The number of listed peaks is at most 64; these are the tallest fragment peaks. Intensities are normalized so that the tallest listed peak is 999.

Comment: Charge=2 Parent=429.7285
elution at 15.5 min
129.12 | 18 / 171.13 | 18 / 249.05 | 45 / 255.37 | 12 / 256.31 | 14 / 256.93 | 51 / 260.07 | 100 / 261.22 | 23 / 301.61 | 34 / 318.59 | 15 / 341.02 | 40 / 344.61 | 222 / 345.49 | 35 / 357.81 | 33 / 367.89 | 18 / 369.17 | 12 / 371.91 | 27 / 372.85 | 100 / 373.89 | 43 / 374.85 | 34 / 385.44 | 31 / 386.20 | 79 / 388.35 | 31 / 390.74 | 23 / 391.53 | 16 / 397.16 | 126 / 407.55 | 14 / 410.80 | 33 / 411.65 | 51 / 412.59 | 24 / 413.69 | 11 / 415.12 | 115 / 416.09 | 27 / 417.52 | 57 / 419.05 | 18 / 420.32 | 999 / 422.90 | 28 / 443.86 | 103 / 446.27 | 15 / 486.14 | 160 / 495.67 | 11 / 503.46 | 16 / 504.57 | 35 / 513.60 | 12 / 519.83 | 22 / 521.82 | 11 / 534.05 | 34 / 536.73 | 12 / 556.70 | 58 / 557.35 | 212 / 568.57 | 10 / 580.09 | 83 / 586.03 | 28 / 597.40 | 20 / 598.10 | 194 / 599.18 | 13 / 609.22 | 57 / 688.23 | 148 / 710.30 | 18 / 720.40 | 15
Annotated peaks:
415.12: y4
486.14: y5
557.35: y6
688.23: y7
344.61: y7++
372.85: b4
397.16: y4-H2O
420.32: precursor-H2O++
Plausible peptides: {"GLMAAPNGK": "98%"}
PTMs: none | Calculated mass: 857.4429 Da | Mass error: -0.6 ppm | Bonds covered: 4 of 8 | From protein: DNA-directed RNA polymerase subunit beta' (rpoC, A0A2T5IJC0) | Residues: 749-757 | Taxon: Trichococcus patagoniensis | Precursor neutral mass: 857.442 Da | Residues the ladder does not order: G1-L2, P6-K9

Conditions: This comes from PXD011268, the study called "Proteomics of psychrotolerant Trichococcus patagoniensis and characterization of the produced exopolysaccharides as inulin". Material from Trichococcus patagoniensis was analysed. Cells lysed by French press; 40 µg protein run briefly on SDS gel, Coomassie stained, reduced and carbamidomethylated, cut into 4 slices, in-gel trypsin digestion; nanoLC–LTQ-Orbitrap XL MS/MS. Recorded for this sample: strain: DSM 18806T; material: cells; treatment: growth at 30 °C; extract: French press lysate, in-gel tryptic digest; fraction: gel slice a. Proteins were proteolysed with trypsin. Fragmentation was done with CID. Fragment tolerance: 0.5 m/z.